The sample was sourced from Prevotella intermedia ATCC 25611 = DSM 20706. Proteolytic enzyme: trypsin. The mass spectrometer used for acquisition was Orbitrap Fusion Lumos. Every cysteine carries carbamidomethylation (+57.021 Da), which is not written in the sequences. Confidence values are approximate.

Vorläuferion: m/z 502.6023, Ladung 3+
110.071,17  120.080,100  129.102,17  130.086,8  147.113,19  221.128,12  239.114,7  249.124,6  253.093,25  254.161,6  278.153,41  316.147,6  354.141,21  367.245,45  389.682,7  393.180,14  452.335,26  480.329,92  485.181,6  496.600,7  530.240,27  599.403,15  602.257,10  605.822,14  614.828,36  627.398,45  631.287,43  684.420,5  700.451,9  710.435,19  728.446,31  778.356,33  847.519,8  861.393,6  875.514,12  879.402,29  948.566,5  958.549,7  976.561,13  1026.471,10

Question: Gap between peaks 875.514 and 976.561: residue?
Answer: Observed difference: 101.047. Matching residue: threonine (T). Residue mass: 101.048.

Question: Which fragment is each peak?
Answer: 147.113 [y1+]; 278.153 [y2+]; 393.180 [y3+]; 530.240 [y4+]; 631.287 [y5+]; 316.147 [y5++]; 778.356 [y6+]; 389.682 [y6++]; 879.402 [y7+]; 1026.471 [y8+]; 254.161 [b2+]; 367.245 [b3+]; 480.329 [b4+]; 627.398 [b5+]; 728.446 [b6+]; 875.514 [b7+]; 976.561 [b8+]; 614.828 [b10++]; 129.102 [y1-H2O+]; 130.086 [y1-NH3+]; 861.393 [y7-H2O+]; 710.435 [b6-H2O+]; 958.549 [b8-H2O+]; 605.822 [b10-H2O++]; 452.335 [a4+]; 599.403 [a5+]; 700.451 [a6+]; 847.519 [a7+]; 948.566 [a8+]; 496.600 [parent-H2O+++]; 221.128 [int. FT-CO]; 239.114 [int. TH]; 249.124 [int. FT]; 253.093 [int. HD]; 354.141 [int. THD]; 485.181 [int. THDM]; 110.071 [imm(H)]; 120.080 [imm(F)]

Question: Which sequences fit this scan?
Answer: RPLIFTFTHDMK - 0.99

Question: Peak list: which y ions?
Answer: y1, y2, y3, y4, y5, y6, y7 and y8.